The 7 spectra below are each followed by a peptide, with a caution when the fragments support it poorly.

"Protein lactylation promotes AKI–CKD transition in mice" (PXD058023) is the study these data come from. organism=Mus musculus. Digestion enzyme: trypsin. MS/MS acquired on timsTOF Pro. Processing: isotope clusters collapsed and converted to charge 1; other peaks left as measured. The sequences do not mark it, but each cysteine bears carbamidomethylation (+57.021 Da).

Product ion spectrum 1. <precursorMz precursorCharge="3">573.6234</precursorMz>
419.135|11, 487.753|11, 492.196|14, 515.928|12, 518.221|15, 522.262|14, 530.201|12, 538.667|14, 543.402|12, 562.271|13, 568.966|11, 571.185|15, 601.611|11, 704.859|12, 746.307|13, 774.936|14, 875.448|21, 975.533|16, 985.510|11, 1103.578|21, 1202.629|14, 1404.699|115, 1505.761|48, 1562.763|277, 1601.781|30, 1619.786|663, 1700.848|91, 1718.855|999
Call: VGGTSDVEVNEK(+86.04)KDR, toss-up / VGGTSDVEVNEKK(+86.04)DR, toss-up
From protein: 60 kDa heat shock protein, mitochondrial (Hspd1, P63038)
Taxon: Mus musculus
Peaks accounted for (first sequence): 875.448 y6, 1103.578 y8, 1202.629 y9, 1404.699 y11, 1505.761 y12, 1562.763 y13, 1619.786 y14, 1601.781 y14-H2O, 1718.855 precursor

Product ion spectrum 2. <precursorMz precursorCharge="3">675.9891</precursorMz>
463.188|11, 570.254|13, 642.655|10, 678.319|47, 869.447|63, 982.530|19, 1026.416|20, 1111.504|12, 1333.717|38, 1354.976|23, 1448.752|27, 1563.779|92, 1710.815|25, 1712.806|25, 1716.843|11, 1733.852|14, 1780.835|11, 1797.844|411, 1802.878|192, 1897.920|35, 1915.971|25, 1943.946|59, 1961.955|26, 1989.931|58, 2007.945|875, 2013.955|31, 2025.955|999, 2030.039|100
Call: EVSM(+15.99)DDHK(+86.04)LSLDELHR, toss-up
Peaks accounted for: 869.447 y7, 982.530 y8, 1333.717 y10, 1448.752 y11, 1563.779 y12, 1710.815 y13, 1797.844 y14, 463.188 b4, 1733.852 y14-CH4SO, 1026.416 b8-H2O, 570.254 b9-H2O++, 2025.955 precursor

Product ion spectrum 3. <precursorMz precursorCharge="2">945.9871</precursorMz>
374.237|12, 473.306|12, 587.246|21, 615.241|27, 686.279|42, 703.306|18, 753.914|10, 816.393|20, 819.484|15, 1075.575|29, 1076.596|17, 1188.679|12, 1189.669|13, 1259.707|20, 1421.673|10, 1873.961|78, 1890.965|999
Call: QDGSPFAIEQMK(+86.04)VINK, toss-up
Peaks accounted for: 374.237 y3, 473.306 y4, 1075.575 y8, 1188.679 y9, 1259.707 y10, 703.306 b7, 816.393 b8, 615.241 b6-NH3, 686.279 b7-NH3, 1890.965 precursor

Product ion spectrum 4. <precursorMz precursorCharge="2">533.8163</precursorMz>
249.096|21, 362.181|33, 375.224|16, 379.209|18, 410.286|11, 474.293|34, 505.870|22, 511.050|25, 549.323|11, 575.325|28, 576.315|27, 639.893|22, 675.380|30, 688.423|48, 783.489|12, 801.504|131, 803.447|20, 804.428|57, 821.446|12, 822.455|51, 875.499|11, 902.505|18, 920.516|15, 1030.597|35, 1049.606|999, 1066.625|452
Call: QHLK(+86.04)VEVK, very likely
Modified residues: hydroxyisobutyrylation on K4
Share of listed intensity explained: 45%
Bond coverage: 6 of 7
From protein: Early endosome antigen 1 (Eea1, Q8BL66)
Taxon: Mus musculus
Peaks accounted for: 375.224 y3, 474.293 y4, 688.423 y5, 801.504 y6, 379.209 b3, 821.446 b6, 920.516 b7, 783.489 y6-H2O, 249.096 b2-NH3, 362.181 b3-NH3, 575.325 b4-H2O, 576.315 b4-NH3, 675.380 b5-NH3, 803.447 b6-H2O, 804.428 b6-NH3, 902.505 b7-H2O, 1066.625 precursor

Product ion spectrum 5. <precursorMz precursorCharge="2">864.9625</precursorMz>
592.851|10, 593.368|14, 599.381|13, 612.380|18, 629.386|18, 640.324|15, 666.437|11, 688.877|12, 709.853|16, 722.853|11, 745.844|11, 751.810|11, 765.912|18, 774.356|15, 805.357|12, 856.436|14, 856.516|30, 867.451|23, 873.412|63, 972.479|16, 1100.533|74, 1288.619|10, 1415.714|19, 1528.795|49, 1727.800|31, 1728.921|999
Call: SLLTK(+86.04)QVVEMETHK, toss-up
Peaks accounted for: 774.356 y6, 873.412 y7, 972.479 y8, 1100.533 y9, 1415.714 y11, 1528.795 y12, 629.386 b5, 856.516 b7, 856.436 precursor-NH3++, 1728.921 precursor

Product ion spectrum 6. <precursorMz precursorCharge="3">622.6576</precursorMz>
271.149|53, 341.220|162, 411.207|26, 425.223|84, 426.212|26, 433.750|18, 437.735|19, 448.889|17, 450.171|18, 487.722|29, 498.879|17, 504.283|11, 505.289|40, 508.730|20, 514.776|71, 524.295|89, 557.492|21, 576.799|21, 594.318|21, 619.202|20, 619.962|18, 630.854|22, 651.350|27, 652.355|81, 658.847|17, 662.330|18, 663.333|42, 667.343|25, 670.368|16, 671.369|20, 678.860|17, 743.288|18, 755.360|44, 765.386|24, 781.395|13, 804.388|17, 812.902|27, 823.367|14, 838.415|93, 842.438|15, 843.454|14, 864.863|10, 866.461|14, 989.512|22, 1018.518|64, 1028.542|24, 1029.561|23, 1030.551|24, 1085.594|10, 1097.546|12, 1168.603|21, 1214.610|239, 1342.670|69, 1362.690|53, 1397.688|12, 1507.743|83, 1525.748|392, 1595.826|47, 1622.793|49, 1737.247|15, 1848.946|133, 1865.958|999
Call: RNPGVQEGYK(+86.04)FYPPK, likely
Peaks accounted for: 341.220 y3, 504.283 y4, 651.350 y5, 1028.542 y7, 514.776 y7++, 1214.610 y9, 1342.670 y10, 1595.826 y13, 271.149 b2, 425.223 b4, 524.295 b5, 652.355 b6, 781.395 b7, 838.415 b8, 1362.690 b11, 1525.748 b12, 1622.793 b13, 663.333 y10-NH3++, 1507.743 b12-H2O, 1865.958 precursor

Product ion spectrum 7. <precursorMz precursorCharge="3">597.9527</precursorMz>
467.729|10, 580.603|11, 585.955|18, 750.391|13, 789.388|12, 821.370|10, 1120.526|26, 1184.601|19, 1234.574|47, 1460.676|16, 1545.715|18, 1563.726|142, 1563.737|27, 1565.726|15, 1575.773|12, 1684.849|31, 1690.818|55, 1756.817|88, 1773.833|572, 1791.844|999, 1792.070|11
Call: EVDK(+86.04)NWLEGEHHGR, long shot
Peaks accounted for: 821.370 y7, 467.729 y8++, 1120.526 y9, 1234.574 y10, 1563.726 y12, 1545.715 y12-H2O, 1791.844 precursor